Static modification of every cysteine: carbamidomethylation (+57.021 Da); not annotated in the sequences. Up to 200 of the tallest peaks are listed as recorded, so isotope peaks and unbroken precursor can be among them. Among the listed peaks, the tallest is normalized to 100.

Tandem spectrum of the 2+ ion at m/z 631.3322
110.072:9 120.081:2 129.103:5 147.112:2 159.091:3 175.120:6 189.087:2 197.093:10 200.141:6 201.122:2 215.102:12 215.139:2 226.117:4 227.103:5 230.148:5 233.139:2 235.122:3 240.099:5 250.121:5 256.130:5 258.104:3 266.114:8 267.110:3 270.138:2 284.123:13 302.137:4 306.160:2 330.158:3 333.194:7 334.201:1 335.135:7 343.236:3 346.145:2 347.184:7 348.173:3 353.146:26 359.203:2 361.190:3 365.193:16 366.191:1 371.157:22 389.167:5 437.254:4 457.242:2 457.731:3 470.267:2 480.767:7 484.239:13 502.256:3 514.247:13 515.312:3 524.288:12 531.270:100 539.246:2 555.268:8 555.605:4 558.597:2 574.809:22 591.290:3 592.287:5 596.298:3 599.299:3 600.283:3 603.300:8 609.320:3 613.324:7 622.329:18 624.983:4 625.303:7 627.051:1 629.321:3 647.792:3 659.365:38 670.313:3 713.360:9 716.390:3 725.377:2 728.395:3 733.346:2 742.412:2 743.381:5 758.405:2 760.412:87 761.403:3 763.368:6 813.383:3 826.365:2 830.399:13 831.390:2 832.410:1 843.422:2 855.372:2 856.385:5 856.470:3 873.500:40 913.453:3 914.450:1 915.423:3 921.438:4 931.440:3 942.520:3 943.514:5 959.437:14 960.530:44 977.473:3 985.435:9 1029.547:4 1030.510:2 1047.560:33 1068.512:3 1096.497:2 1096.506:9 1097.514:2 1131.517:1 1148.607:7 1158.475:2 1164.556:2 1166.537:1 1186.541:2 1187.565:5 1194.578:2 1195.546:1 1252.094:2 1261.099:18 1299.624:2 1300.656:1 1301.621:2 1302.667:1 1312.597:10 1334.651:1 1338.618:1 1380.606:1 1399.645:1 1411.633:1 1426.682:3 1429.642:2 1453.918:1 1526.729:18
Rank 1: [Acetyl]-ATSSLTKPQMR (prob. 99%)
Chemical formula: C52H92N16O18S
Monoisotopic mass: 1260.6496 Da
Bonds covered: 9 of 10
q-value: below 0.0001
From protein: Cytochrome c oxidase subunit 6C (COX6C, A1XQT2)
Residues: 2-12
Taxon: Sus scrofa
Measured neutral mass: 1260.650 Da
Residues the ladder does not order: P8-Q9
Assigned peaks: {"175.120": "y1", "306.160": "y2", "531.270": "y4", "659.365": "y5", "760.412": "y6", "873.500": "y7", "437.254": "y7^2+", "960.530": "y8", "480.767": "y8^2+", "1047.560": "y9", "524.288": "y9^2+", "1148.607": "y10", "574.809": "y10^2+", "215.102": "b2", "302.137": "b3", "389.167": "b4", "502.256": "b5", "603.300": "b6", "514.247": "y4-17", "742.412": "y6-18", "743.381": "y6-17", "856.470": "y7-17", "942.520": "y8-18", "943.514": "y8-17", "1029.547": "y9-18", "197.093": "b2-18", "284.123": "b3-18", "371.157": "b4-18", "484.239": "b5-18", "622.329": "parent-18^2+", "189.087": "TS internal", "201.122": "SL internal", "215.139": "LT internal", "226.117": "PQ internal", "230.148": "TK internal", "343.236": "LTK internal"}

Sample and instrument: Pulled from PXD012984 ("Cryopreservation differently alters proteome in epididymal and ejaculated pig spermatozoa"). The specimen is from Sus scrofa domesticus. Proteolysis: trypsin. These spectra were measured on TripleTOF 5600.